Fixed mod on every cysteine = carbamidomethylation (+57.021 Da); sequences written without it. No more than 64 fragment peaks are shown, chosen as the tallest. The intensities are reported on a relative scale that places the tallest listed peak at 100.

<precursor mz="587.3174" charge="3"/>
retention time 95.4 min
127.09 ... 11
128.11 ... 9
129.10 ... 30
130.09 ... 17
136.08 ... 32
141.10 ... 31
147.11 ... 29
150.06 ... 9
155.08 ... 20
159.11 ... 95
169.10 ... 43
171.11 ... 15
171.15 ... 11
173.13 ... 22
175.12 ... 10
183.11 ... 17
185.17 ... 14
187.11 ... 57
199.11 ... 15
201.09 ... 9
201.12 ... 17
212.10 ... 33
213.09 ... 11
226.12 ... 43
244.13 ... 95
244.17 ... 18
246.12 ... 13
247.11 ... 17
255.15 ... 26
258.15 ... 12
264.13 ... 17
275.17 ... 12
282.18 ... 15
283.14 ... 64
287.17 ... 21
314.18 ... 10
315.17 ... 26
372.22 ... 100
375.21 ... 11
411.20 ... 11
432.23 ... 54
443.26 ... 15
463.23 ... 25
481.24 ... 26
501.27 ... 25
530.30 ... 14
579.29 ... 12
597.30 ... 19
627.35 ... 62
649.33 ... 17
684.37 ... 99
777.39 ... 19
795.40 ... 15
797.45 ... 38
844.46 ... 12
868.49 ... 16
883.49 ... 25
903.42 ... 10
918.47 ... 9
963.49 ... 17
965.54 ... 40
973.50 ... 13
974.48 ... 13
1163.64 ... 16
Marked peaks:
y_1+: 147.11
y_2+: 275.17
y_3+: 372.22
y_4+: 443.26
y_6+: 627.35
y_6++: 314.18
y_7+: 684.37
y_8+: 797.45
y_9+: 868.49
y_10+: 965.54
y_12+: 1163.64
b_2+: 187.11
b_3+: 244.13
b_4+: 315.17
b_8+: 597.30
b_10+: 795.40
b_12+: 963.49
y_1-H2O+: 129.10
y_1-NH3+: 130.09
y_2-NH3+: 258.15
b_2-H2O+: 169.10
b_3-H2O+: 226.12
b_8-H2O+: 579.29
b_10-H2O+: 777.39
a_2+: 159.11
a_4+: 287.17
internal PG-CO: 127.09
internal PG: 155.08
internal LG: 171.11
internal PT: 199.11
internal PGG: 212.10
internal PAL: 282.18
internal GAPG: 283.14
internal PSAPQ: 481.24
First choice: SVGAPGGAPTPALGPSAPQK 99%
Chemical formula: C77H126N22O25
Monoisotopic mass: 1758.9264 Da
Matched intensity: 69%
Bond coverage: 13 of 19
From protein: NHS-like protein 3 (NHSL3, Q9P206)
Taxon: Homo sapiens
Neutral mass: 1758.930 Da

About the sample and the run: The analysed material came from Homo sapiens. Conditions of this sample: material: cell line; strain: CAOV3. The enzyme used for digestion was trypsin. Frag. method: HCD.